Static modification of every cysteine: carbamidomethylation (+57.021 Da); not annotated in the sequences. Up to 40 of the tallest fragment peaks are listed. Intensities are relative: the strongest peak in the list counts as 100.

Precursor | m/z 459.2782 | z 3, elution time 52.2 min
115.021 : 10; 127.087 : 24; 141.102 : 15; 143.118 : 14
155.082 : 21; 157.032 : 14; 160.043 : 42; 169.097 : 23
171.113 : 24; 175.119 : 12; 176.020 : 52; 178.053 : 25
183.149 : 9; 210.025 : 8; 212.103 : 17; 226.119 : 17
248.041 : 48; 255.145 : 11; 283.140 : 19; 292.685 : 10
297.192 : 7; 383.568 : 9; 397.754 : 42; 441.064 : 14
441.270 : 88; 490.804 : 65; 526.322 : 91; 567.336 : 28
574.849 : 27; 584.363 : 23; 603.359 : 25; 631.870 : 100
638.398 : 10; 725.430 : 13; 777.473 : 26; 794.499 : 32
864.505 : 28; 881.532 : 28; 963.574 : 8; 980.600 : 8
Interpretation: LGGPAVSPLPVRGR, very strong
PTMs: none
Formula: C61H106N20O16
Monoisotopic mass: 1374.8096 Da
Share of listed intensity explained: 76%
Cleavages seen: 9 of 13
Precursor neutral mass: 1374.813 Da
Stretches of unproven order: P8-L9, P10-G13
What each peak is:
175.119  y_1
584.363  y_5
292.685  y_5^2+
794.499  y_7
397.754  y_7^2+
881.532  y_8
441.270  y_8^2+
980.600  y_9
490.804  y_9^2+
526.322  y_10^2+
574.849  y_11^2+
383.568  y_11^3+
603.359  y_12^2+
631.870  y_13^2+
171.113  b_2
567.336  y_5-NH3
777.473  y_7-NH3
864.505  y_8-NH3
963.574  y_9-NH3
143.118  a_2
127.087  GP-CO internal
141.102  PA-CO internal
155.082  GP internal
169.097  PA internal
212.103  GGP internal
226.119  GPA internal
283.140  GGPA internal

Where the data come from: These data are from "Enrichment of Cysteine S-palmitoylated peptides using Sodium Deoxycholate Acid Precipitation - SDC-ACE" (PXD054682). Species in the dataset: Acyrthosiphon pisum and Mus musculus. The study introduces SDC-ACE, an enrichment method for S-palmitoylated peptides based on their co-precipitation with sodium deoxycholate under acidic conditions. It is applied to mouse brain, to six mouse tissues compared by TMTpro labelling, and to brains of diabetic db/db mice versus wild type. The sample: material: tissue membrane protein fraction (pooled TMT mix of six tissues); tmt channels: kidney, heart, brain, liver, brown adipose tissue, white adipose tissue (2 replicates each), tissue mixture; extract: SDC-ACE enriched de-palmitoylated peptides; method: TMTpro labelling, high pH RP fractionation, Orbitrap Exploris 480, HCD; fraction: high pH fraction 02. Digestion of the proteins employed trypsin. Peptide fragmentation: HCD.